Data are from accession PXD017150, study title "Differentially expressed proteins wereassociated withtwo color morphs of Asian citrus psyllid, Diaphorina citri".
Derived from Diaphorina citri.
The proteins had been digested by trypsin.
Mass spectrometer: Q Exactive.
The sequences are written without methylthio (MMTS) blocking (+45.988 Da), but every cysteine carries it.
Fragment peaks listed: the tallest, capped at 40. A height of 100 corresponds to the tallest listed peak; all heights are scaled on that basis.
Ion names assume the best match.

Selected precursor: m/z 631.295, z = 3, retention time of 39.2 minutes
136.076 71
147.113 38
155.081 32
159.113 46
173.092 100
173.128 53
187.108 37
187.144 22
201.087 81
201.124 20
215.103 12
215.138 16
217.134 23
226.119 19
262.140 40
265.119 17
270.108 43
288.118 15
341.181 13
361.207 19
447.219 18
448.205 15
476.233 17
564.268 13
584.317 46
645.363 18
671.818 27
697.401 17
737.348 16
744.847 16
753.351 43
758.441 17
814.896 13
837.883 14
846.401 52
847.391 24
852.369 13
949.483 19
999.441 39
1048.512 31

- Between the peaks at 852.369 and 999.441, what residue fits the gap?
  Here the gap is 147.072, a match for phenylalanine (F) with its residue mass of 147.068.

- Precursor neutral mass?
  1890.863 Da. Working: subtract the proton mass 1.00728 from the m/z, then multiply by 3.

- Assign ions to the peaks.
  y1 +K at 147.11, y2 +D at 262.14, y3 +V at 361.21, y4 +D at 476.23, y6 +NF at 737.35, y7 +D at 852.37, y8 +F at 999.44, y9²⁺ +K at 564.27, y11²⁺ +TN at 671.82, y12²⁺ +Y at 753.35, y14²⁺ +SV at 846.40, b2 +AE at 201.09, b3 +S at 288.12, b8²⁺ at 447.22, y12-NH3²⁺ at 744.85, y14-NH3²⁺ at 837.88, b3-H2O at 270.11, a2 at 173.09, internal SV-CO at 159.11, internal SV at 187.11, internal DV at 215.10, internal YT at 265.12, Imm-Y at 136.08

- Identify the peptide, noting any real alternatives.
  AESVYTNKFDNFDVDK (almost certain)

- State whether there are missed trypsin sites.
  1, after K8.

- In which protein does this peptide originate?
  Chemosensory protein 7 (CSP7, A0A7T3UZC3), residues 21 to 36 (not unique: other genes encoding it, 1).